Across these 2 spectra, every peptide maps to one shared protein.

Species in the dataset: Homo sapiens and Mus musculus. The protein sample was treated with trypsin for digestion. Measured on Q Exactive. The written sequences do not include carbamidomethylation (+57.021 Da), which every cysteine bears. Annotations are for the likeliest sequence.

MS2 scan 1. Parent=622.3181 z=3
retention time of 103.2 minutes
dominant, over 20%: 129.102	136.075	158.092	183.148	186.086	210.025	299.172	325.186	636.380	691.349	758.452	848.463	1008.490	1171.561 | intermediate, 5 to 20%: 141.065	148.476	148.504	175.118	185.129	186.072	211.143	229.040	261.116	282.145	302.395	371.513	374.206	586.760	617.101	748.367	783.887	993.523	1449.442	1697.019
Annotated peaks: 636.380 is y5 | 848.463 is y7 | 1008.490 is y8 | 1171.561 is y9 | 691.349 is y11++ | 748.367 is y12++ | 783.887 is y13++ | 186.086 is b2 | 299.172 is b3 | 129.102 is y1-H2O | 282.145 is b3-NH3 | 158.092 is a2 | 183.148 is internal-PL-CO | 185.129 is internal-AL | 211.143 is internal-PL | 325.186 is internal-NPL | 374.206 is internal-PLY | 136.075 is immonium Y
Proposed sequence: NALANPLYCPDYRIGK
Certainty: 0.99

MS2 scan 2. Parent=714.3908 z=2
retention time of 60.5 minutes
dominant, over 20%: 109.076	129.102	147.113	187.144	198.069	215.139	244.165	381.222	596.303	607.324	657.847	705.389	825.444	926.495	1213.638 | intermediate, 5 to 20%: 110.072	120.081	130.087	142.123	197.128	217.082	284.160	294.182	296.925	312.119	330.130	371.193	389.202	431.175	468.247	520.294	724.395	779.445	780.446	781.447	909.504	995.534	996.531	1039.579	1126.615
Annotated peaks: 147.113 is y1 | 294.182 is y2 | 468.247 is y4 | 596.303 is y6 | 724.395 is y7 | 825.444 is y8 | 926.495 is y9 | 1039.579 is y10 | 520.294 is y10++ | 1126.615 is y11 | 1213.638 is y12 | 607.324 is y12++ | 657.847 is y13++ | 215.139 is b2 | 389.202 is b4 | 129.102 is y1-H2O | 130.087 is y1-NH3 | 197.128 is b2-H2O | 284.160 is b3-H2O | 371.193 is b4-H2O | 187.144 is a2 | 705.389 is prec-H2O++ | 120.081 is immonium F
Proposed sequence: LTSSLTTKGASSFK
Certainty: 0.99

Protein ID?
Cytochrome b-c1 complex subunit 2, mitochondrial (UQCRC2, P22695, Homo sapiens).

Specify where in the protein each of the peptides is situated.
LTSSLTTKGASSFK (85-98), NALANPLYCPDYRIGK (184-199).

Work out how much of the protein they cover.
In residues: 30 of 453, or 7%.